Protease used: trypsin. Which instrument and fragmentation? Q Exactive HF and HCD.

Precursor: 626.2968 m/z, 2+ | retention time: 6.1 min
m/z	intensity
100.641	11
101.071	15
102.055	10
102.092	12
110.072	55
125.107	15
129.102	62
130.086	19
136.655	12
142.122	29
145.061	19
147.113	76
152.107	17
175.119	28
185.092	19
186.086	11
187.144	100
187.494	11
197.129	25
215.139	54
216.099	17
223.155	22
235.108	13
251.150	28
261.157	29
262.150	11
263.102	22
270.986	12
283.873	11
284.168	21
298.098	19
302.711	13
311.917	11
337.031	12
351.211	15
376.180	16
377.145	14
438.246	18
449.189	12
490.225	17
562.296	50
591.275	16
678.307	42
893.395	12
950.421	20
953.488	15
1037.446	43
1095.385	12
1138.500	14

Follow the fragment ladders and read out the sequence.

A precursor at m/z 626.2968 with charge 2+ means a neutral mass of 1250.579 Da.

Series: y; read from: C-terminus; start: water plus a proton (19.018):
y1 147.113: +128.095 = K
y2 261.157: +114.044 = N
y3 376.180: +115.023 = D
y4 490.225: +114.045 = N
y5 591.275: +101.050 = T
y6 678.307: +87.032 = S
y8 893.395: +215.088 = a mass that would fit N + T, or Q + S
y9 950.421: +57.026 = G
y10 1037.446: +87.025 = S
y11 1138.500: +101.054 = T
Gap between the last y ion and the whole peptide (MH+): 113.09 = L/I

That gives LTSG{215.088}STNDNK; these steps do not settle the rest. Each L may be isoleucine.

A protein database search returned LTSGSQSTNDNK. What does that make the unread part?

215.088: SQ, 215.091 by calculation
Whole peptide: calculated 1250.574 Da, measured 1250.579.

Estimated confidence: 0.99
Fragment matches:
ion	m/z
imm(Q)	101.071
y1-H2O	129.102
y1-NH3	130.086
int(SG)	145.061
y1	147.113
a2	187.144
b2-H2O	197.129
b2	215.139
int(SQ)	216.099
y2	261.157
y3	376.180
y4	490.225
y5	591.275
y6	678.307
y8	893.395
y9	950.421
y10	1037.446
y11	1138.500